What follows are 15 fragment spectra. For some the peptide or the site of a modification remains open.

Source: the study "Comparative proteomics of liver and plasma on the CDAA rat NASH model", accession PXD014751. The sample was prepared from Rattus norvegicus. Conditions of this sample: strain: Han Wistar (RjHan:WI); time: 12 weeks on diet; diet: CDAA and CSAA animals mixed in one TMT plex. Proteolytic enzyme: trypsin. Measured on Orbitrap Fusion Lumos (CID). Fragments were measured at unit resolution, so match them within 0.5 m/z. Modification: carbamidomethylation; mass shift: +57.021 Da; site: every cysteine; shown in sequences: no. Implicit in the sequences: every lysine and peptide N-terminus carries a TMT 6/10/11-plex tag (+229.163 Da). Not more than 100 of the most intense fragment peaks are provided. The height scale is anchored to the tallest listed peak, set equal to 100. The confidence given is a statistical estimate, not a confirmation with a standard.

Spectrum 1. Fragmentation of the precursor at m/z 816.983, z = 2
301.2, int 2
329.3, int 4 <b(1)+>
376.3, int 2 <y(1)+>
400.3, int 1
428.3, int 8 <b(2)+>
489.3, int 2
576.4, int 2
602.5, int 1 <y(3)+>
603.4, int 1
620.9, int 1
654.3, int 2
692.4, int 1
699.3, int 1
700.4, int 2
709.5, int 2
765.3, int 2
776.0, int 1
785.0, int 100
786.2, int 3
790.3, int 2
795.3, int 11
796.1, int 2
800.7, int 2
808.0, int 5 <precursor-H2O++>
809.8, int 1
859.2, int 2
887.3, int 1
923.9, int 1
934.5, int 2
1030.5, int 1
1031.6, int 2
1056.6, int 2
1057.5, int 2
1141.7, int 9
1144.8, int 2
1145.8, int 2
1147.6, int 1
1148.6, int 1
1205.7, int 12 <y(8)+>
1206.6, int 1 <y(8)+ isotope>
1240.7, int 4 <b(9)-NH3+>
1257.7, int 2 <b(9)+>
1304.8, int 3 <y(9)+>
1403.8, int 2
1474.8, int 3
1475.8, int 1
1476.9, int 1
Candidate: VVPEM[Oxidation]TEILK (0.80) or something unlisted (0.20)
Precursor neutral mass: 1631.951 Da

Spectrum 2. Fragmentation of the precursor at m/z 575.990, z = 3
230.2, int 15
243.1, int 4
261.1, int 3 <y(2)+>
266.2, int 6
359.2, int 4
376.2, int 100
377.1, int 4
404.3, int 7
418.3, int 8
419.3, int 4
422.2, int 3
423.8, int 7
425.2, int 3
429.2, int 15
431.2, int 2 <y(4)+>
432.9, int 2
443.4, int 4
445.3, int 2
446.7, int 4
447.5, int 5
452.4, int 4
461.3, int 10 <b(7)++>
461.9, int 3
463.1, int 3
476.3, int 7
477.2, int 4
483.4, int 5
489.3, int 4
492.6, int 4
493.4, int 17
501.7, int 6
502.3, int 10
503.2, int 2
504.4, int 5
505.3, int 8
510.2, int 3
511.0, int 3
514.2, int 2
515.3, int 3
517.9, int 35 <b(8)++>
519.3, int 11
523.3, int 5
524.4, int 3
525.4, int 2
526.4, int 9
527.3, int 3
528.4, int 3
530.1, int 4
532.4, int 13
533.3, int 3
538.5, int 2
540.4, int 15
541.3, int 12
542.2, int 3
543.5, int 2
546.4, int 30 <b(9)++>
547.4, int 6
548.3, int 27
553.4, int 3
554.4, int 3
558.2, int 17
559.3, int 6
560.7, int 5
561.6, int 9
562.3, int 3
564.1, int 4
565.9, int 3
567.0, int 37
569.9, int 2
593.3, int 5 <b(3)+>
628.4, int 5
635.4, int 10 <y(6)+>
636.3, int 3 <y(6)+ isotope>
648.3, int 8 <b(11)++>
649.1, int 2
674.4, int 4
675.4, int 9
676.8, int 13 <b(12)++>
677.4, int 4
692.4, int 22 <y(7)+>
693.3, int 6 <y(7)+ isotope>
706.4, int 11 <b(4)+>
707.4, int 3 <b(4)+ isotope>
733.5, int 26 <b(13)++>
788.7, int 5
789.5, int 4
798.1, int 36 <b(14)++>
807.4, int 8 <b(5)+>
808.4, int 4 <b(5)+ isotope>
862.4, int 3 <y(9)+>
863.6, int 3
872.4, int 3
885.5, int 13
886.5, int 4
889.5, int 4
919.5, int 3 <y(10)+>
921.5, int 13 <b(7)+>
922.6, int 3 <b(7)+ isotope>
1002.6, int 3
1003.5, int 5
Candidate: SYIITGGLGGFGLEL (0.90)
Bonds covered: 11 of 14
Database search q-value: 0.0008
Species: Rattus norvegicus
Precursor neutral mass: 1724.948 Da
Order taken from the database: S1-I3, G10-F11

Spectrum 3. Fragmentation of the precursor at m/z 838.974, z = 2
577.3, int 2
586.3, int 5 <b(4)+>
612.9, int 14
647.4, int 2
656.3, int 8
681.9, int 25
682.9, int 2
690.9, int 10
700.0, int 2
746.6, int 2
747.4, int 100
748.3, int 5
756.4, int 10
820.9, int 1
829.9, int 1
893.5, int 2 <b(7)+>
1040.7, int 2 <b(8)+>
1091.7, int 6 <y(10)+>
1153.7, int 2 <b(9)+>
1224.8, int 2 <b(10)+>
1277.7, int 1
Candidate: AVGEPPLFLASSIF (0.90)
Bonds covered: 5 of 13
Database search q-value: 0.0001
Species: Rattus norvegicus
Precursor neutral mass: 1675.933 Da
Order taken from the database: A1-E4, P5-L7, S11-F14

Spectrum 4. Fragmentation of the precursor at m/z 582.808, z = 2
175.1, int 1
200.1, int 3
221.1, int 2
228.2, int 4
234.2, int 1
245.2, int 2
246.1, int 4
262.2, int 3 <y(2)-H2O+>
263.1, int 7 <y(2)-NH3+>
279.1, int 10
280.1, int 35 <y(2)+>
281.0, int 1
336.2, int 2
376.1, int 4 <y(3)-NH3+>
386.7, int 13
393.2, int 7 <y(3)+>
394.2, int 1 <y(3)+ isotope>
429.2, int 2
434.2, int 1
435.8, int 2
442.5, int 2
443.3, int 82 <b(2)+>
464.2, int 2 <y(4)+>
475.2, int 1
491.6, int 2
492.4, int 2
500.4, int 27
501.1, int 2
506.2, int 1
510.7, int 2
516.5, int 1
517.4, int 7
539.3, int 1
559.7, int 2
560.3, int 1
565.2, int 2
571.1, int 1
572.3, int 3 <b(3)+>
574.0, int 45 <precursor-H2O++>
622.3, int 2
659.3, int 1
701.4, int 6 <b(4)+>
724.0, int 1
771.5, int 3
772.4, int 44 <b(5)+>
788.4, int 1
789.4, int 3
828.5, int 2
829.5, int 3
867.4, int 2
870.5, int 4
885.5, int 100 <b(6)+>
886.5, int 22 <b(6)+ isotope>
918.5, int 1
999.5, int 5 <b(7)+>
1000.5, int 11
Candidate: NVEEAINF (0.99)
Bonds covered: 6 of 7
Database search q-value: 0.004
Species: Rattus norvegicus
Precursor neutral mass: 1163.601 Da
Order taken from the database: N1-V2

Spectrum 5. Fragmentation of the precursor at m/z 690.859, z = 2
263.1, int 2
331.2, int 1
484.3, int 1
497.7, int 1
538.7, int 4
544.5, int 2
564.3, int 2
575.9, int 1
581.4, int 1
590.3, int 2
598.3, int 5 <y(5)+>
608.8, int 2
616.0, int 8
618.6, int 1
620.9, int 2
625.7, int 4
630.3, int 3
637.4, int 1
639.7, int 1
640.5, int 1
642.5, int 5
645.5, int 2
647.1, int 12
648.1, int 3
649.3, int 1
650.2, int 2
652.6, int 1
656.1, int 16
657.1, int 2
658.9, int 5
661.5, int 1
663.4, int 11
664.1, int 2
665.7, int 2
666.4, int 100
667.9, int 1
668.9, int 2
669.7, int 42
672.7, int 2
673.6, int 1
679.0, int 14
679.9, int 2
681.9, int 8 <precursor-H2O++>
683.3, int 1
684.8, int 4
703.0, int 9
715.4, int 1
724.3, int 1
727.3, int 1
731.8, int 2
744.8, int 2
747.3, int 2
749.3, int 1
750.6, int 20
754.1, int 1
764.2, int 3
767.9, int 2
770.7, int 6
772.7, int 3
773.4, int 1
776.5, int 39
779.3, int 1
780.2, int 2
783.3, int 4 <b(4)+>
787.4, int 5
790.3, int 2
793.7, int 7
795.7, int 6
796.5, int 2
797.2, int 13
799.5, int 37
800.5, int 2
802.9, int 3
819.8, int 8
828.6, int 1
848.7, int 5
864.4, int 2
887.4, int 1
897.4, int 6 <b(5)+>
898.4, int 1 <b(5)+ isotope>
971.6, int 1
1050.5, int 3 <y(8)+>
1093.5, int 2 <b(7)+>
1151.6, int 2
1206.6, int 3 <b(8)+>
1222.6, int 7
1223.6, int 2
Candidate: TYCENPVLR (0.90)
Bonds covered: 5 of 8
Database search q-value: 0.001
Species: Rattus norvegicus
Precursor neutral mass: 1379.703 Da
Order taken from the database: Y2-E4, P6-V7

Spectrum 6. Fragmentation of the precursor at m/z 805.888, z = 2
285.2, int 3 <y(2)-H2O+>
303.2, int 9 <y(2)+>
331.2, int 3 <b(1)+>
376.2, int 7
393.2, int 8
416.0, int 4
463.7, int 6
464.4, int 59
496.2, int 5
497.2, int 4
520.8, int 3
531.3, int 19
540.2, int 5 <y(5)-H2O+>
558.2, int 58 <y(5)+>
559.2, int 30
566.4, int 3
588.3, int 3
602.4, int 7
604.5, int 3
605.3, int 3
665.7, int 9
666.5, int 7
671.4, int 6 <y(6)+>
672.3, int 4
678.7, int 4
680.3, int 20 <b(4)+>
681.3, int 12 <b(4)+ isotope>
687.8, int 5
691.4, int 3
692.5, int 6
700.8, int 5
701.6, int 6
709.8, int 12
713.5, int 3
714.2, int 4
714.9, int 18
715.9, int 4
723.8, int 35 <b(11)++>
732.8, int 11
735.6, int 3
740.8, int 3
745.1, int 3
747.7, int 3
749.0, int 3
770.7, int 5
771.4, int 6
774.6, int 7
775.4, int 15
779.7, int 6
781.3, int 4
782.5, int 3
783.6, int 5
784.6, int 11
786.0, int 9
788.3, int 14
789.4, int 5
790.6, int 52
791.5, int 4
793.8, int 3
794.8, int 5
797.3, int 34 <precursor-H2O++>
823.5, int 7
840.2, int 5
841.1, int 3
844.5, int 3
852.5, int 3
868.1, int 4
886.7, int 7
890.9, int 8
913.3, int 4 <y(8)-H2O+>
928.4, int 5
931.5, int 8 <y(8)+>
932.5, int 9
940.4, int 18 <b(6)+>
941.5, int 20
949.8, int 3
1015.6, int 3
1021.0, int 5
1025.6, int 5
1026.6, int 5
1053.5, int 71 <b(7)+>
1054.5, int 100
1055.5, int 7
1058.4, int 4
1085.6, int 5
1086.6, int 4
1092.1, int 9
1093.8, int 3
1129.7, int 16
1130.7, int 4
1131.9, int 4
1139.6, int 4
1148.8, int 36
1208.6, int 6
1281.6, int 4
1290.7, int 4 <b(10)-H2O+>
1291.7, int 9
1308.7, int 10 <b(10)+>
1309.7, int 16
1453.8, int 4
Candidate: TSFDEMLPGTHF (0.98)
Bonds covered: 6 of 11
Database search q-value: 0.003
Precursor neutral mass: 1609.761 Da
Order taken from the database: S2-D4, E5-M6, P8-T10

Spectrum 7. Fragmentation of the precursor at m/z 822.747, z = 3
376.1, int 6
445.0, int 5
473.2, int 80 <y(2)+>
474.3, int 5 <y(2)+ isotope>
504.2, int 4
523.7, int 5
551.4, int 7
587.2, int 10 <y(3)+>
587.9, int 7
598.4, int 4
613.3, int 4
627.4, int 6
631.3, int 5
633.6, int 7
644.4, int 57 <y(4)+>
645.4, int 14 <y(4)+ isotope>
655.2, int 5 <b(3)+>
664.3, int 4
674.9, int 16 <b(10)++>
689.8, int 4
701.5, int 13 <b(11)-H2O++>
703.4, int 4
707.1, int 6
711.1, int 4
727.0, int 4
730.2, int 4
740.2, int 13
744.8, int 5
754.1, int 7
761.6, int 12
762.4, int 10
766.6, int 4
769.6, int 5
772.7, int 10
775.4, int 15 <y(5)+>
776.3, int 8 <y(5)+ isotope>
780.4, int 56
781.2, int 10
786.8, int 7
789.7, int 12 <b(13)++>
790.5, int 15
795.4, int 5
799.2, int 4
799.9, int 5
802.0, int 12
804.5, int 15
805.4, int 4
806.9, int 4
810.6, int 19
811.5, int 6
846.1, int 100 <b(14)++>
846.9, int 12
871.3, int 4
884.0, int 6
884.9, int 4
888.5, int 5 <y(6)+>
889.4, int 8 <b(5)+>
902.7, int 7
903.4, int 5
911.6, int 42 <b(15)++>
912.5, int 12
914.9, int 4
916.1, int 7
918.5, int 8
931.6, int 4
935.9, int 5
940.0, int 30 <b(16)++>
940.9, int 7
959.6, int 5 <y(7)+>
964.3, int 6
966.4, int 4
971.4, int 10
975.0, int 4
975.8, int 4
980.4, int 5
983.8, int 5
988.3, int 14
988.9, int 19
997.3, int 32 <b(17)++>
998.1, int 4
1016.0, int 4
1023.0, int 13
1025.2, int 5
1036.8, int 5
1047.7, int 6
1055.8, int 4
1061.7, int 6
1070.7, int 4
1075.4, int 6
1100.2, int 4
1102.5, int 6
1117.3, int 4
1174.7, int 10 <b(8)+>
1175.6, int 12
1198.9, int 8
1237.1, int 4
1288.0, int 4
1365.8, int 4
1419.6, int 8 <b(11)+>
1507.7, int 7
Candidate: YFDSFGDLSSASAIMGNPK at M+1 (0.70) or something unlisted (0.30)
Precursor neutral mass: 2465.219 Da (M+1 peak)

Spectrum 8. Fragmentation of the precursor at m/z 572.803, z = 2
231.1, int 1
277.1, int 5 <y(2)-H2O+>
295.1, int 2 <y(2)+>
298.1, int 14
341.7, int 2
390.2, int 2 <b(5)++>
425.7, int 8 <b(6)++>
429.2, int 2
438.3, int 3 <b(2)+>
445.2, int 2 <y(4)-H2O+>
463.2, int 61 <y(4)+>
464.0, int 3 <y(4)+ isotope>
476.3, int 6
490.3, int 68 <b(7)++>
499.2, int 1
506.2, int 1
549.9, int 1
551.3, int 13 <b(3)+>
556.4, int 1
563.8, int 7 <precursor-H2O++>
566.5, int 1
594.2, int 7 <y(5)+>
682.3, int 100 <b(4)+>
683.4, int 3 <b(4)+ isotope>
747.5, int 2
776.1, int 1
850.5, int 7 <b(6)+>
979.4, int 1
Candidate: AHIMPAEF (0.99)
Bonds covered: 6 of 7
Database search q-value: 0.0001
Precursor neutral mass: 1143.591 Da
Order taken from the database: A1-H2

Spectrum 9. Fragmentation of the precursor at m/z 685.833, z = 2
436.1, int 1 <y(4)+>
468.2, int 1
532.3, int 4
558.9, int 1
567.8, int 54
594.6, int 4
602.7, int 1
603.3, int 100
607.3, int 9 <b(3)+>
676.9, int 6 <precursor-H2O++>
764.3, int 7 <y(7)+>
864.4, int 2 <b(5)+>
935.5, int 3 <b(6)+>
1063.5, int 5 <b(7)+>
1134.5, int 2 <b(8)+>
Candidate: EFTPCAQAAF (0.90)
Bonds covered: 5 of 9
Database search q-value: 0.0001
Precursor neutral mass: 1369.651 Da
Order taken from the database: E1-T3, P4-C5, A9-F10

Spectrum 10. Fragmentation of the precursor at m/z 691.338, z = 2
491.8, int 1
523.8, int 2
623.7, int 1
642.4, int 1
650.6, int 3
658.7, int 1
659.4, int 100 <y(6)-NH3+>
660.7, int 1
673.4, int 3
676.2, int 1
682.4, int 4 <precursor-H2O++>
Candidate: M[Oxidation]NTNPSRGPY (0.60) or something unlisted (0.40)
Precursor neutral mass: 1380.661 Da

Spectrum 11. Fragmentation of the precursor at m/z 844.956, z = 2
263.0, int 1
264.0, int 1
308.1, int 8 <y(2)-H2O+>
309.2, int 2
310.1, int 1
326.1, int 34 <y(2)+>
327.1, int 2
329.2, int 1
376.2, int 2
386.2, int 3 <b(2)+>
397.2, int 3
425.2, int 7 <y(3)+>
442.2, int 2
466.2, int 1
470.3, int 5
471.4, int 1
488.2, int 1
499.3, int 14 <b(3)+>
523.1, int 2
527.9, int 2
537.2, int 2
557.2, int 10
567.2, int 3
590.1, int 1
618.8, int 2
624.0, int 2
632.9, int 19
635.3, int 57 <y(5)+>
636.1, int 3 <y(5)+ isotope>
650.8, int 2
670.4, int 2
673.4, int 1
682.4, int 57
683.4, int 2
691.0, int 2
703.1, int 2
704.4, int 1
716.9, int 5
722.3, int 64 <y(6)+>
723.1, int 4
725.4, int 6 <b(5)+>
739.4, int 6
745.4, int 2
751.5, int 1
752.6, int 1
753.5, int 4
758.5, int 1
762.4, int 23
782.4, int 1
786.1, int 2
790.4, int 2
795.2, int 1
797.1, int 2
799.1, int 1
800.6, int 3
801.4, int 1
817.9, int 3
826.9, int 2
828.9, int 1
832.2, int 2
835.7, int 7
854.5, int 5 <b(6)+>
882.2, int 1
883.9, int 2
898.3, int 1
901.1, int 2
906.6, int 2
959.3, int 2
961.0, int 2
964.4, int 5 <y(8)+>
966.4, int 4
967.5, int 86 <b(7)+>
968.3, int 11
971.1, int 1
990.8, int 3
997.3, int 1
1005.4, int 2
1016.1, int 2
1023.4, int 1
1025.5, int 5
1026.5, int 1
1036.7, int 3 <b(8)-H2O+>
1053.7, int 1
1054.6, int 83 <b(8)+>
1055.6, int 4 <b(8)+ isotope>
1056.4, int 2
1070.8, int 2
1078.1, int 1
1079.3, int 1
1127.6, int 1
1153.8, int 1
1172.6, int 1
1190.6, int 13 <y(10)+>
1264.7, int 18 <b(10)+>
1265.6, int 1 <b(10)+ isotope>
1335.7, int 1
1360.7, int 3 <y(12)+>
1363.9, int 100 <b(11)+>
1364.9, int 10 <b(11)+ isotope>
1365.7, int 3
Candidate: VGLPEEISPLVCF (0.99)
Bonds covered: 9 of 12
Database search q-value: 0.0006
Species: Rattus norvegicus
Precursor neutral mass: 1687.897 Da
Order taken from the database: P4-E5, P9-L10, C12-F13

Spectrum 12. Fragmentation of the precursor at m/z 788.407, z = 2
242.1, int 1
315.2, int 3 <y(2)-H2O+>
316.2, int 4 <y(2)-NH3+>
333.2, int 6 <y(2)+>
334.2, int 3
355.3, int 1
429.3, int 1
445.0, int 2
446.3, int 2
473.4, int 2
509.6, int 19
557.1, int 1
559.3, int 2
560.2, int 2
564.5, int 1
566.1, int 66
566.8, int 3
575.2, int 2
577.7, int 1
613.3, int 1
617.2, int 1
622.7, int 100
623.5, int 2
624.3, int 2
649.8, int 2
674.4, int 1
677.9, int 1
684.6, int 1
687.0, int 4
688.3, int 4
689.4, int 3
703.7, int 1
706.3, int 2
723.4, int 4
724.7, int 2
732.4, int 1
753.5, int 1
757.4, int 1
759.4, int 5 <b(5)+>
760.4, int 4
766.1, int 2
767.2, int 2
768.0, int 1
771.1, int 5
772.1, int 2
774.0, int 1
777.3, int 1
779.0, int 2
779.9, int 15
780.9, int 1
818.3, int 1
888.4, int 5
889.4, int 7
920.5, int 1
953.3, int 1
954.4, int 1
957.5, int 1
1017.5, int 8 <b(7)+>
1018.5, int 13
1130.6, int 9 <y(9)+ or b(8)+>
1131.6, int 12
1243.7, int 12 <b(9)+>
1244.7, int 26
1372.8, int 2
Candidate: DTELAEELLQW (0.90)
Bonds covered: 3 of 10
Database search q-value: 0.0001
Species: Rattus norvegicus
Precursor neutral mass: 1574.799 Da
Order taken from the database: D1-A5, Q10-W11

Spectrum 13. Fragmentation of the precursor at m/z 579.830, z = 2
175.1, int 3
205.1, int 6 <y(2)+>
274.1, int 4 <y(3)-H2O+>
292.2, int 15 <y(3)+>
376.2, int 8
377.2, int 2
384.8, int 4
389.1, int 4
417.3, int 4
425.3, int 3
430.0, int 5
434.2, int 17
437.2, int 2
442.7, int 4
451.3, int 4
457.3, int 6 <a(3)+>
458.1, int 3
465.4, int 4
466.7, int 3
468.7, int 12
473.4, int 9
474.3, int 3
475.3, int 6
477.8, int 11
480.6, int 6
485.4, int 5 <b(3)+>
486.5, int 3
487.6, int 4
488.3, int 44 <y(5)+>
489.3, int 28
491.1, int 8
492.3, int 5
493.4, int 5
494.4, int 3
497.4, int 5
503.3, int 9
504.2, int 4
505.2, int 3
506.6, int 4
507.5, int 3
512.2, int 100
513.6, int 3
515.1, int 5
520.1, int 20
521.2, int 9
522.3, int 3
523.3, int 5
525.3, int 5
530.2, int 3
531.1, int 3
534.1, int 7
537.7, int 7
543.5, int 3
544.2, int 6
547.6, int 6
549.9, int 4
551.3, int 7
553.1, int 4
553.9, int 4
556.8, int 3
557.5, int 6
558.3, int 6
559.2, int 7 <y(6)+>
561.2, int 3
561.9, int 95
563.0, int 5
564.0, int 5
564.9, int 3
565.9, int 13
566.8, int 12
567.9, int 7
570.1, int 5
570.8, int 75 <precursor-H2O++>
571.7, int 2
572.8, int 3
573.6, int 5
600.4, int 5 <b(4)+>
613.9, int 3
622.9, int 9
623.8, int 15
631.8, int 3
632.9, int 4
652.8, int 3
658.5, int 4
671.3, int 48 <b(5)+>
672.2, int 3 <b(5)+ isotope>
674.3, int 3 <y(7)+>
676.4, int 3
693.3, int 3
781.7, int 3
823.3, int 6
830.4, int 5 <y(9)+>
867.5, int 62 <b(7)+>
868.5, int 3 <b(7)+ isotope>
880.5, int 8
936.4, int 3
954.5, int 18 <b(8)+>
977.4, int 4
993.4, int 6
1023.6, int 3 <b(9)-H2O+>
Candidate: VGVDAPVSSV (0.99)
Bonds covered: 6 of 9
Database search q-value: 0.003
Species: Rattus norvegicus
Precursor neutral mass: 1157.645 Da
Order taken from the database: G2-V3, P6-V7, S9-V10

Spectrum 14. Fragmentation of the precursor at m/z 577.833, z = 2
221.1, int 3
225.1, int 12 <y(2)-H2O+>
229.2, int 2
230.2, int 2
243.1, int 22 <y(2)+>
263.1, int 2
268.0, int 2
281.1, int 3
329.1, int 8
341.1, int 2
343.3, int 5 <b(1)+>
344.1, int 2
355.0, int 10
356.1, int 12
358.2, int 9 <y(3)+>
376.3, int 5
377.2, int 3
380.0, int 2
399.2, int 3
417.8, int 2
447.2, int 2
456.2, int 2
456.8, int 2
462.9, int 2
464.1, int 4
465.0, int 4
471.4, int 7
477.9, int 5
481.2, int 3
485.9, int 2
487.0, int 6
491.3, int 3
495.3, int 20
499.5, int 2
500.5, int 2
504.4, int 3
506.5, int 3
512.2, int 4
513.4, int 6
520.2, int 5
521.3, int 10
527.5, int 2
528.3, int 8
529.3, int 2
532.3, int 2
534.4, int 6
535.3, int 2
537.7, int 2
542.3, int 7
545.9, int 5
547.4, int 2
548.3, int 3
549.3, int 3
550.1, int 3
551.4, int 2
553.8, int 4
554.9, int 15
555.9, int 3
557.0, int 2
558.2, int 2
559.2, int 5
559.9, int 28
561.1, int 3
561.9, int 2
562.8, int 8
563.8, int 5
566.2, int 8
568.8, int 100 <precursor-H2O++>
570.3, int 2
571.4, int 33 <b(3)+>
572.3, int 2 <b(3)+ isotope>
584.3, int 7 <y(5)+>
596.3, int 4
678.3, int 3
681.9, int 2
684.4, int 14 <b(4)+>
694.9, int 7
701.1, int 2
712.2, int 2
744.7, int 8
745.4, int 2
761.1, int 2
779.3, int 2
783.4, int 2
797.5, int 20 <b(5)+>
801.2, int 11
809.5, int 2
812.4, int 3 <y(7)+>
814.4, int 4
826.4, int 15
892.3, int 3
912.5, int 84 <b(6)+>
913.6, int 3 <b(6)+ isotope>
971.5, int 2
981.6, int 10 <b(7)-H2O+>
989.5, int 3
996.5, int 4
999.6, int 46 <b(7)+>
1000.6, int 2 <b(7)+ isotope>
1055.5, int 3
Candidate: LIDLLDSH (0.99)
Bonds covered: 6 of 7
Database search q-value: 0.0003
Species: Rattus norvegicus
Precursor neutral mass: 1153.651 Da
Order taken from the database: I2-D3

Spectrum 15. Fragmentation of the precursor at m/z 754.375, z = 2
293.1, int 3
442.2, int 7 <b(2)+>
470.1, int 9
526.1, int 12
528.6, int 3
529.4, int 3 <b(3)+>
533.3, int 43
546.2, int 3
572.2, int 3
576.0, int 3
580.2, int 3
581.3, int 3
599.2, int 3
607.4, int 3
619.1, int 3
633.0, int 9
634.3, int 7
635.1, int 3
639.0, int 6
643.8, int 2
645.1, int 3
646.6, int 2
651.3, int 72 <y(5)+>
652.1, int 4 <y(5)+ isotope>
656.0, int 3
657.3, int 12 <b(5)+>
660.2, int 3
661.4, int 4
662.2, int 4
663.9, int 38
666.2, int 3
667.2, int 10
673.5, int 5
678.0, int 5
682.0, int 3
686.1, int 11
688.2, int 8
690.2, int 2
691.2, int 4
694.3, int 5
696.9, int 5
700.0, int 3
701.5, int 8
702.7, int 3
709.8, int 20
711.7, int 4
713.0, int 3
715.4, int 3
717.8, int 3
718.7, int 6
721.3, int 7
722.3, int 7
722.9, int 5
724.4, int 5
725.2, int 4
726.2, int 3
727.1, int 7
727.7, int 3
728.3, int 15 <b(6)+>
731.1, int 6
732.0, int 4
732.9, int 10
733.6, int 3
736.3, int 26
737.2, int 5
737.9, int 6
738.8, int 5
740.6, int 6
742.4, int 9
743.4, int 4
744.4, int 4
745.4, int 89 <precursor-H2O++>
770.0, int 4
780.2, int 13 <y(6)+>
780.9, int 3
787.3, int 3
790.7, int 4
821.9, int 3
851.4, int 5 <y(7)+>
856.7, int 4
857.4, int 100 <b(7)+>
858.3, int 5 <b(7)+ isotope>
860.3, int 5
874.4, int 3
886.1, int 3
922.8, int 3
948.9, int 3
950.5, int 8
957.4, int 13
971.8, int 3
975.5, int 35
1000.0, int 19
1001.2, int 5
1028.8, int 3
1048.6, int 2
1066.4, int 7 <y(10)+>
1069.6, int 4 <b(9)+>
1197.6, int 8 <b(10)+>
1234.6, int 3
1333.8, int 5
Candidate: IVSGAAEPDQEY (0.99)
Bonds covered: 7 of 11
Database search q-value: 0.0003
Species: Rattus norvegicus
Precursor neutral mass: 1506.735 Da
Order taken from the database: I1-V2, G4-A5, P8-D9, E11-Y12